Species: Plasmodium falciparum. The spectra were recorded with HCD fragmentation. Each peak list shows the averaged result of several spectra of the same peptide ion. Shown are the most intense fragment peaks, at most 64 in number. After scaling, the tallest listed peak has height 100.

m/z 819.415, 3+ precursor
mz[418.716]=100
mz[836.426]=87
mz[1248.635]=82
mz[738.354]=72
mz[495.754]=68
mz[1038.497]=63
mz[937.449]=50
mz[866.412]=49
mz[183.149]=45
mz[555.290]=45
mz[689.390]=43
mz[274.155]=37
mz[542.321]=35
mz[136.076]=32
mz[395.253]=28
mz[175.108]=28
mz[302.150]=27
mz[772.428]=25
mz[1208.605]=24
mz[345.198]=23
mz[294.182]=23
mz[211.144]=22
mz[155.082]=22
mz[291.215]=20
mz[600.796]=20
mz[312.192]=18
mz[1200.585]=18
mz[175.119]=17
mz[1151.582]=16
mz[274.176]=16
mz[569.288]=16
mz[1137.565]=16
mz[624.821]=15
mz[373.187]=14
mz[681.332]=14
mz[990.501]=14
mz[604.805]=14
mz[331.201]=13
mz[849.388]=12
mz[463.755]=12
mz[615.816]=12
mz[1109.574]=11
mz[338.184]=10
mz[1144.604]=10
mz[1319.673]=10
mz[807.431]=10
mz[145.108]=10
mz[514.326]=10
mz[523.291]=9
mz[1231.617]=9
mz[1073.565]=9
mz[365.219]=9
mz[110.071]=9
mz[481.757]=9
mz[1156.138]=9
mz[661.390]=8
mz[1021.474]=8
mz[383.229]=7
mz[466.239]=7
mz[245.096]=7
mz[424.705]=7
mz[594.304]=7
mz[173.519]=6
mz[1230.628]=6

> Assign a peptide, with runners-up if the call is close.
(+144.10)-LHFFM(+15.99)PGFAPLTAQGSQQYR, near certain, 99%

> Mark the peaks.
ion	m/z
y(1)	175.12
y(2)	338.18
y(3)	466.24
y(4)	594.30
y(5)	681.33
y(6)	738.35
y(7)	866.41
y(8)	937.45
y(9)	1038.50
y(10)	1151.58
y(11)	1248.64
y(11)^2+	624.82
y(12)	1319.67
b(2)	395.25
b(3)	542.32
b(4)	689.39
b(4)^2+	345.20
b(5)	836.43
b(5)^2+	418.72
b(7)	990.50
b(7)^2+	495.75
b(8)	1137.57
b(8)^2+	569.29
b(9)	1208.61
b(9)^2+	604.81
y(7)-NH3	849.39
y(7)-H2O^2+	424.71
y(9)-NH3	1021.47
y(11)-H2O	1230.63
y(11)-NH3	1231.62
y(11)-H2O^2+	615.82
b(5)-CH4SO	772.43
b(8)-CH4SO	1073.57
b(9)-CH4SO	1144.60
a(3)	514.33
a(4)	661.39
a(8)	1109.57
internal PG	155.08
internal PL-CO	183.15
internal PL	211.14
internal M(+15.99)P	245.10
internal PLT-H2O	294.18
internal PGF	302.15
internal PLT	312.19
internal PGFA	373.19
internal APLT	383.23
immonium H	110.07
immonium Y	136.08
cleaved tag	145.11